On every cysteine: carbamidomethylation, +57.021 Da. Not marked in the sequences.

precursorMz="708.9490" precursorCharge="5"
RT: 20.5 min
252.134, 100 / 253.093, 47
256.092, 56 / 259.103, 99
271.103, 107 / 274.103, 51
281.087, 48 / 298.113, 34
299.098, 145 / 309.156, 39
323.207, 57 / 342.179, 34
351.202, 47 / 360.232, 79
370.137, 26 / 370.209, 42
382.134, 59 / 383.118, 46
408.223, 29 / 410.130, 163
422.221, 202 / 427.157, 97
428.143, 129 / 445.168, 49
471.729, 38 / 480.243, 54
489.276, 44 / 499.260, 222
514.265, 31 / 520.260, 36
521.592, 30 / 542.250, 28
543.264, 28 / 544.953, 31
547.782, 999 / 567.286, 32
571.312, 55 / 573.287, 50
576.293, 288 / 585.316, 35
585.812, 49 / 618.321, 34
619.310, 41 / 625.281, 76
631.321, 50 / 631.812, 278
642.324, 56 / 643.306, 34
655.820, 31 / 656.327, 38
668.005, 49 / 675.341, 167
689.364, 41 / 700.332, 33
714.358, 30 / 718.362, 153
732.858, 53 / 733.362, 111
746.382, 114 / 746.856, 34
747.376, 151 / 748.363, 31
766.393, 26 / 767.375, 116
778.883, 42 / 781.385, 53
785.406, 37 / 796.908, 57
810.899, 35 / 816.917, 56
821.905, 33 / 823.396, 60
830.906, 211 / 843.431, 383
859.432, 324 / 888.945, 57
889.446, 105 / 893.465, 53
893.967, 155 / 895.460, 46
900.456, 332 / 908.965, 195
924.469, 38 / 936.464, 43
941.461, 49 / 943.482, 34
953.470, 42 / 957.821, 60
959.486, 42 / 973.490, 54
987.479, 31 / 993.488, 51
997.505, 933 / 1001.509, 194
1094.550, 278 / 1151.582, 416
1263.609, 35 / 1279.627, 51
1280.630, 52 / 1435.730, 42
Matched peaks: y3 +GKR (360.232), y4 +E (489.276), y5 +E (618.321), y6 +G (675.341), y7 +A (746.382), y8 +P (843.431), y8^2 (422.221), y9 +G (900.456), y10 +P (997.505), y10^2 (499.260), y11 +P (1094.550), y11^2 (547.782), y12 +G (1151.582), y12^2 (576.293), y13 +Q (1279.627), y15 +GV (1435.730), y15^2 (718.362), y19^2 (893.465), b3 +GNS (259.103), b5 +GE (445.168), y12-18^2 (567.286), y13-18^2 (631.321), y13-17^2 (631.812), b4-18 (298.113), b4-17 (299.098), b5-18 (427.157), b5-17 (428.143), b29-17^2 (1263.609), int(PGP) (252.134), int(SGE-18) (256.092), int(SGE) (274.103), int(GPPG) (309.156), int(GVQG) (342.179), int(PGPV) (351.202), int(PGSK) (370.209), int(PGPVG) (408.223), y19^2 iso1 (893.967), y13 iso1 (1280.630)
Rank 1: GNSGEPGAPGSKGDTGAKGEPGPVGVQGPPGPAGEEGKR as its M+1 isotope (prob. 0.90)
Modifications: none; Calculated monoisotopic mass: 3538.7037 Da; From protein: Collagen alpha-1(I) chain (COL1A1, P02452); Residues: 431-469; Species: Homo sapiens; Observed mass: 3539.709 Da (M+1 peak); Order not fixed by the main ion series: G1-S3, G4-E5, P6-E20, P21-V24, G25-V26, G37-R39

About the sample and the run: Sample source (organism): Homo sapiens. The sample: strain: primary adipose-derived stem cells; medium: StemPro E8 serum- and albumin-free medium; time: 24 h preconditioning; method: nanoUPLC C18 reversed phase, Q Exactive Plus, positive mode, label-free. Proteolysis was carried out with trypsin. Fragment ions were generated by HCD.